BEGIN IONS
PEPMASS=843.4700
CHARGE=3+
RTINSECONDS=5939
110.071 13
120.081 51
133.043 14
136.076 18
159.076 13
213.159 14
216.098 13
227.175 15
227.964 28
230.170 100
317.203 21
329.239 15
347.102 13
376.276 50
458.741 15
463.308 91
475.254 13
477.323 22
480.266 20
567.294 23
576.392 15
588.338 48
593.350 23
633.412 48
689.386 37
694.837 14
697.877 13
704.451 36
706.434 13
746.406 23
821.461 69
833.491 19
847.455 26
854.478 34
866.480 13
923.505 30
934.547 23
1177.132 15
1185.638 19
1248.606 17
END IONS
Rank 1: (+229.16)-SYLLDLLSSIRDGPEYTK(+229.16), probability 99%
Precursor mass error: -2.3 ppm | Residues the ladder does not order: L7-S8, S9-D12, P14-Y16
Annotation:
m/z 136.076: Y immonium
m/z 230.170: cleaved tag
m/z 317.203: b1
m/z 376.276: y1
m/z 477.323: y2
m/z 480.266: b2
m/z 593.350: b3
m/z 697.877: y10 2+
m/z 706.434: b4
m/z 821.461: b5
m/z 854.478: y13 2+
m/z 866.480: y5
m/z 923.505: y6
m/z 934.547: b6

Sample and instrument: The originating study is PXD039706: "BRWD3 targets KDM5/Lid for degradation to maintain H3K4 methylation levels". The sample was taken from Drosophila melanogaster. Sample details: material: embryos; time: 18-24 h after egg laying; extract: anti-HA immunoprecipitation; mixed conditions: BRWD3-HA IP and Oregon-R control IP, 3 replicates each. Digested with trypsin. Spectra were recorded on Orbitrap Fusion using HCD fragmentation.